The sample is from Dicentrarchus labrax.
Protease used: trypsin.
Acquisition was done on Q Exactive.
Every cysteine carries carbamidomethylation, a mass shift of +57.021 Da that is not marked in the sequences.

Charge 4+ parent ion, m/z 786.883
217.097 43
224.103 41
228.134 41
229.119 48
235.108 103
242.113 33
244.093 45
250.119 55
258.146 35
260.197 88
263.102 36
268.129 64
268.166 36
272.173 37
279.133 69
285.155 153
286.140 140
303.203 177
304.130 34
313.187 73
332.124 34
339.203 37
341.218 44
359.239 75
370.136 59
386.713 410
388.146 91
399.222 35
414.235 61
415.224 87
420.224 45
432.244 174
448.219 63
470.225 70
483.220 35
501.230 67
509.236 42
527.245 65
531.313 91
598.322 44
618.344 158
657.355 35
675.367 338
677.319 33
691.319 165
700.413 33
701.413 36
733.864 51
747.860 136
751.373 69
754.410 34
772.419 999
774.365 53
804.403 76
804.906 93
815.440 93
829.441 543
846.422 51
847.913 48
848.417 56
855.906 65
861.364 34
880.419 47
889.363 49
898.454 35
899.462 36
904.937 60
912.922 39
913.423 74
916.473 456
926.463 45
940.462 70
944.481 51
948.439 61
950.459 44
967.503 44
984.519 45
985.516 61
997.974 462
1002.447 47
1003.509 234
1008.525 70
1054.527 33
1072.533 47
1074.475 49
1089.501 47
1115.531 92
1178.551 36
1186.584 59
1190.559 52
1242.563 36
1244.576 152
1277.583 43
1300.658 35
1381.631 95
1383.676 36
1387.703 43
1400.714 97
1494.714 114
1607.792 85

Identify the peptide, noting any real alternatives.
VANYCSGHLLEHILSGGADFSSGPGSVEGVK, 0.99

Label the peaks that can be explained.
217.10,internal FS-H2O
224.10,internal SGP-H2O
229.12,internal VE
235.11,internal FS
242.11,internal SGP
244.09,internal GAD
258.15,internal LSG
263.10,internal DF
268.13,b3-NH3
285.16,b3
286.14,internal VEG
303.20,y3
386.71,y8²⁺
414.24,y4-H2O
415.22,y9²⁺
420.22,a4
432.24,y4
448.22,b4
470.23,internal PGSVE
527.25,internal PGSVEG
531.31,y5
618.34,y6
657.36,y7-H2O
675.37,y7
691.32,b12²⁺
747.86,b13²⁺
754.41,y8-H2O
772.42,y8
804.40,b14²⁺
804.91,b14²⁺ isotope
829.44,y9
846.42,y26³⁺
847.91,b15²⁺
848.42,b15²⁺ isotope
861.36,a8
889.36,b8
898.45,y10-H2O
899.46,y10-H2O isotope
904.94,b17²⁺
916.47,y10
940.46,b18²⁺
997.97,b19²⁺
1002.45,b9
1003.51,y11
1115.53,b10
1244.58,b11
1381.63,b12
1494.71,b13
1607.79,b14

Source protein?
Protein phosphatase 1B (ppm1bb, A0A8C4IED2), residues 67 to 97; number of other genes with the same peptide: 1.

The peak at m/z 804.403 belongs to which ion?
The signal at m/z 804.403 is annotated b14²⁺: the first 14 residues (VANYCSGHLLEHIL), charge 2+.

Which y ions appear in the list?
y3, y4, y5, y6, y7, y8, y9, y10, y11 and y26.

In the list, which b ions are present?
b3, b4, b8, b9, b10, b11, b12, b13, b14, b15, b17, b18 and b19.